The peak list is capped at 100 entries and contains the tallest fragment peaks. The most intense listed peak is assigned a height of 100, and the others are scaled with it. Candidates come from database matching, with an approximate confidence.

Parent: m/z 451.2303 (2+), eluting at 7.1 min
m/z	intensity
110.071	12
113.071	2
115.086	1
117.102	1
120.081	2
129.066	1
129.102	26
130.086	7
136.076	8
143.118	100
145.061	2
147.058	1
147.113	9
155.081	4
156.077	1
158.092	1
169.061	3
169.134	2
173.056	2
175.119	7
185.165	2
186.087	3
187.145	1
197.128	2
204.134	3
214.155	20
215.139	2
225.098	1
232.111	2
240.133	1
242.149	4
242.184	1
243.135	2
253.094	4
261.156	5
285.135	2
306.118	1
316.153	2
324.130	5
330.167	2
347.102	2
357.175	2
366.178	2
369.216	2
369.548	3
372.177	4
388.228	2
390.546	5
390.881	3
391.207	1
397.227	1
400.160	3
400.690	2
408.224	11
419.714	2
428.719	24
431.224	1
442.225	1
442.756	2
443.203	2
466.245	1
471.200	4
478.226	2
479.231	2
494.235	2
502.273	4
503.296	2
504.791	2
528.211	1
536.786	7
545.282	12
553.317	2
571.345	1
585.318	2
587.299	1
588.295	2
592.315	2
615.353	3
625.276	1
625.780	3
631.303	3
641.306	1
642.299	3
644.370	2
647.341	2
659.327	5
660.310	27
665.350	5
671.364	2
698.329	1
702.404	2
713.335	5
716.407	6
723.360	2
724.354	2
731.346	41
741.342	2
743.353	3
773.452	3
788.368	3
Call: [+57.0215]-LADHFGGK
Probability: 0.80
Peak labels:
143.12,a1
731.35,y7
660.31,y6
129.10,y1-H2O
214.16,a2
545.28,y5
110.07,imm. H
408.22,y4
147.11,y1
130.09,y1-NH3
261.16,y3
324.13,internal ADH
713.34,y7-H2O
471.20,internal ADHF
242.15,b2
253.09,internal DH
400.16,internal DHF
642.30,y6-H2O
204.13,y2
357.18,b3
285.14,internal HF
120.08,imm. F
366.18,y7 2+
494.24,b4
698.33,b6
225.10,internal DH-CO
641.31,b5
442.23,parent-H2O 2+

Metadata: Species: Homo sapiens. Sample conditions: material: cell lysate affinity pull-down. Digestion was done with trypsin. The mass spectrometer used was Q Exactive Plus, with HCD as the fragmentation method.